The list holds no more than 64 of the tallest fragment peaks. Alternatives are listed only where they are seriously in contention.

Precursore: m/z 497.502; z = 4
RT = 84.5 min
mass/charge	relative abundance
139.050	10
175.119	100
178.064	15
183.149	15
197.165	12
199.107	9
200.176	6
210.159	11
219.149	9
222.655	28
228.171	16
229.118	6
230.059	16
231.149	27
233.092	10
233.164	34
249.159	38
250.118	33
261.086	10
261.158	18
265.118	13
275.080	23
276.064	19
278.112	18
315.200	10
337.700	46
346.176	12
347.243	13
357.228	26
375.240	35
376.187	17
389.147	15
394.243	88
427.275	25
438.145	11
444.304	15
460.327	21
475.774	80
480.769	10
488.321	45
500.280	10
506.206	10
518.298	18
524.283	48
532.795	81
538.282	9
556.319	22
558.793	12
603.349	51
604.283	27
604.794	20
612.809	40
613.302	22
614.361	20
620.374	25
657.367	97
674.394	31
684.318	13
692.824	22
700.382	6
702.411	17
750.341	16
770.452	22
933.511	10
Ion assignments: 175.12 y1 +R; 444.30 y3 +LR; 222.66 y3++; 674.39 y5 +TE; 337.70 y5++; 394.24 y6++ +I; 475.77 y7++ +Y; 532.80 y8++ +N; 612.81 y9++ +C[Carbamidomethyl]; 692.82 y10++ +C[Carbamidomethyl]; 750.34 y11++ +D; 228.17 b2 +KV; 375.24 b3 +F; 488.32 b4 +L; 603.35 b5 +D; 427.28 y3-NH3; 556.32 y4-NH3; 657.37 y5-NH3; 770.45 y6-NH3; 933.51 y7-NH3; 524.28 y8-NH3++; 684.32 y10-NH3++; 210.16 b2-H2O; 357.23 b3-H2O; 200.18 a2; 347.24 a3; 460.33 a4; 229.12 int(LD); 233.16 int(FL-CO); 250.12 int(NY-CO); 261.16 int(FL); 275.08 int(C[Carbamidomethyl]N); 276.06 int(DC[Carbamidomethyl]); 278.11 int(NY); 376.19 int(FLD); 389.15 int(LDC[Carbamidomethyl]); 438.15 int(C[Carbamidomethyl]NY); 500.28 int(TELR)
Proposed sequence: KVFLDC[Carbamidomethyl]C[Carbamidomethyl]NYITELRR (99%)
Mods: carbamidomethylation on C6 and carbamidomethylation on C7 | Formula: C86H139N25O25S2 | Monoisotopic mass: 1985.9815 Da | Share of listed intensity explained: 75% | Source protein: Complement C3 (C3, P01024) | Residues: 722-736 | Organism: Homo sapiens | Order not shown by the fragments: K1-V2, T11-E12, L13-R14

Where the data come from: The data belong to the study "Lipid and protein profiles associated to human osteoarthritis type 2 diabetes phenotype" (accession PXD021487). Material from Homo sapiens was analysed. Experimental condition: material: cartilage tissue; clinical group: osteoarthritis; extract: tryptic peptide digest. enzyme=trypsin. The fragmentation method was HCD, and the measurements were made on Q Exactive.